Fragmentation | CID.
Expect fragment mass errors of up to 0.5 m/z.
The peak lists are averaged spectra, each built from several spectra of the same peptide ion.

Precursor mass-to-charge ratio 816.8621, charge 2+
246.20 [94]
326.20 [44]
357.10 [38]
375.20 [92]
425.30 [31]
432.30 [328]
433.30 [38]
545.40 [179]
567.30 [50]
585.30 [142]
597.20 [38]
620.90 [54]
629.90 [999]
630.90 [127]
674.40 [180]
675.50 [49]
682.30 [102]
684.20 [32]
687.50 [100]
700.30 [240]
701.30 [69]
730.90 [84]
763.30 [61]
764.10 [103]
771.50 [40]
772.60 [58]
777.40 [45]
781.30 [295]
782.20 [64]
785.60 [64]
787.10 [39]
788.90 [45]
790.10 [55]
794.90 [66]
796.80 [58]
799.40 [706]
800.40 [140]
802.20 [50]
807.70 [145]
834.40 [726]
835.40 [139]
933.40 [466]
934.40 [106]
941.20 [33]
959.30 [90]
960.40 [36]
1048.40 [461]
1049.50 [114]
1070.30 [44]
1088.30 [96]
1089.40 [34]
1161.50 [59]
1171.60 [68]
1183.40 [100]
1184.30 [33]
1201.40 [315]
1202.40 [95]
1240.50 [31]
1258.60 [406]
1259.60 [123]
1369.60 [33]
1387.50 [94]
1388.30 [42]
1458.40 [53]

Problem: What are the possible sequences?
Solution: GDSDPLDVC(+57.02)EIGEAR
Conf.: very strong, 99%

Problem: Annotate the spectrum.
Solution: y(2) = 246.20 | y(4) = 432.30 | y(5) = 545.40 | y(6) = 674.40 | y(7) = 834.40 | y(8) = 933.40 | y(9) = 1048.40 | y(10) = 1161.50 | y(11) = 1258.60 | y(11)++ = 629.90 | y(12)++ = 687.50 | y(13)++ = 730.90 | b(6) = 585.30 | b(7) = 700.30 | b(8) = 799.40 | b(9) = 959.30 | b(10) = 1088.30 | b(11) = 1201.40 | b(13) = 1387.50 | b(4)-H2O = 357.10 | b(6)-H2O = 567.30 | b(7)-H2O = 682.30 | b(8)-H2O = 781.30 | b(10)-H2O = 1070.30 | b(11)-H2O = 1183.40 | b(13)-H2O = 1369.60 | y(3) or b(4) = 375.20 | parent-H2O++ = 807.70 | y(4) isotope = 433.30 | y(6) isotope = 675.50 | b(7) isotope = 701.30 | b(8)-H2O isotope = 782.20 | b(8) isotope = 800.40 | y(7) isotope = 835.40 | y(8) isotope = 934.40 | b(9) isotope = 960.40 | y(9) isotope = 1049.50 | b(10) isotope = 1089.40 | b(11)-H2O isotope = 1184.30 | b(11) isotope = 1202.40 | y(11) isotope = 1259.60 | b(13) isotope = 1388.30

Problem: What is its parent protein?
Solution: Inorganic pyrophosphatase (ppa1, P19117), residues 116 to 130.